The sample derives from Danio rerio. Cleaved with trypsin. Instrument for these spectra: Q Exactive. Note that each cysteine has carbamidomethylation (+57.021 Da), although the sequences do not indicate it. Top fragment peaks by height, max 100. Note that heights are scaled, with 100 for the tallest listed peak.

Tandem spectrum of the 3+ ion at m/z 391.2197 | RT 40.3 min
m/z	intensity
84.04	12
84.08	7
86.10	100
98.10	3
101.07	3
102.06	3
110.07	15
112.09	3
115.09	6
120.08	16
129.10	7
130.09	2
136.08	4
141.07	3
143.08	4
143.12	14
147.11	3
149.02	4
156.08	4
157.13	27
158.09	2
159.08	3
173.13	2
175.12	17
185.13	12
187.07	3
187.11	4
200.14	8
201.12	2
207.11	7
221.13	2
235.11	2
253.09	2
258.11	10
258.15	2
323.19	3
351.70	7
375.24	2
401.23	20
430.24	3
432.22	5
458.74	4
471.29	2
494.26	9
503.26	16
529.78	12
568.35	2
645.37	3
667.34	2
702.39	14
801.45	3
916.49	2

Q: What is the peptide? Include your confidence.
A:
1. LAADIGKGAAER 0.98

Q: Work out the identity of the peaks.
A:
mz,ion
175.12,y1
503.26,y5
801.45,y8
401.23,y8++
916.49,y9
458.74,y9++
494.26,y10++
529.78,y11++
185.13,b2
158.09,y1-NH3
157.13,a2
115.09,int AA-CO
143.08,int AA
159.08,int AD-CO
187.07,int AD
258.11,int AAD
84.04,imm(E-H2O)
84.08,imm(K-NH3)
86.10,imm(L/I)
102.06,imm(E)
112.09,imm(R-NH3)

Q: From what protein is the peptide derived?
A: ADP/ATP translocase (slc25a4, Q6NX10), residues 141 to 152.